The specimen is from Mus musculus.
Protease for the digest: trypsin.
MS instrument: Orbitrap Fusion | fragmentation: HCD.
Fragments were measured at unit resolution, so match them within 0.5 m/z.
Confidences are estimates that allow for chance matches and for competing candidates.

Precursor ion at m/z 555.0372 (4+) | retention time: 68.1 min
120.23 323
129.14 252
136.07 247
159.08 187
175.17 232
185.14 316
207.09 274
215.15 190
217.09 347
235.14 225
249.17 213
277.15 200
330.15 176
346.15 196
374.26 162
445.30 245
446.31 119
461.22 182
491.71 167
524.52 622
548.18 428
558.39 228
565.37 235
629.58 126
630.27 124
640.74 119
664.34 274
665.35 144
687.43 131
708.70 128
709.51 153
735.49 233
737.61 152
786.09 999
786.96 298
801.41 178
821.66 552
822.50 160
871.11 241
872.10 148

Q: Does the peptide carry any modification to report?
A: Nope.

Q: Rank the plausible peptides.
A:
#1 FSELVAPGHVQWMAVFKDR (99%)

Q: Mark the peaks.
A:
Imm-F 120.23
Imm-W 159.08
y1 175.17
a2 207.09
b2-H2O 217.09
b2 235.14
b3-H2O 346.15
y13+++ 524.52
y14+++ 548.18
b5-H2O 558.39
y4 565.37
y5 664.34
y5 isotope 665.35
y6 735.49
y12++ 737.61
y13++ 786.09
b8 801.41
y14++ 821.66
y15++ 871.11

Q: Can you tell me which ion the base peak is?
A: m/z 786.09 corresponds to y13++, i.e. the last 13 residues (PGHVQWMAVFKDR), charge 2+.